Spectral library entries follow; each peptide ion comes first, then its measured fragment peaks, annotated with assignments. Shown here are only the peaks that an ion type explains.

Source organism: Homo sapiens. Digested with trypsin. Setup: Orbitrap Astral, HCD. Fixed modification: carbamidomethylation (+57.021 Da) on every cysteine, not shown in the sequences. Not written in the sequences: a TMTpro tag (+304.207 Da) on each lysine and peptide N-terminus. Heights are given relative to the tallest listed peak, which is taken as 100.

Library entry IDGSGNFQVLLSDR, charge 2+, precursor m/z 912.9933
120.080	13	immonium F
158.092	6	y1-NH3
175.118	100	y1
305.212	10	cleaved tag
360.150	10	y3-NH3
390.301	17	a1
418.298	22	b1
490.265	7	y4
533.322	27	b2
537.787	6	y9-NH3++
603.344	18	y5
848.447	7	b6
1123.570	18	b8
1222.637	10	b9
1235.642	13	y11
1292.650	77	y12
1335.737	9	b10
Certainty: 99%

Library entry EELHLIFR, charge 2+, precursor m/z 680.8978
110.071	100	immonium H
175.118	84	y1
305.164	26	y2-NH3
305.216	28	cleaved tag
364.233	21	internal-LHL
407.225	53	b4++
435.271	41	y3
463.769	63	b5++
668.386	26	y5-NH3
676.388	96	b3
798.496	32	y6
813.454	36	b4
927.534	29	y7
Certainty: 98%

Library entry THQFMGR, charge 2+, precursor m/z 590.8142
110.071	73	immonium H
112.086	23	immonium R-NH3
158.091	32	y1-NH3
175.119	100	y1
232.140	20	y2
305.213	15	cleaved tag
346.154	15	y3-NH3
363.181	12	y3
406.261	22	b1
409.727	12	b4++
493.225	13	y4-NH3
510.249	13	y4
525.306	11	b2-H2O
543.319	23	b2
621.280	19	y5-NH3
638.313	20	y5
643.384	18	a3
671.378	17	b3
775.366	71	y6
Certainty: 99%

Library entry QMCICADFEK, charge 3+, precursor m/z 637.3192
120.081	53	immonium F
305.215	23	cleaved tag
364.215	32	y3++
433.272	61	b1
451.319	100	y1
536.313	26	a2
564.317	36	b2
580.358	55	y2
724.345	33	b3
842.459	18	y4
997.460	25	b5
Certainty: 99%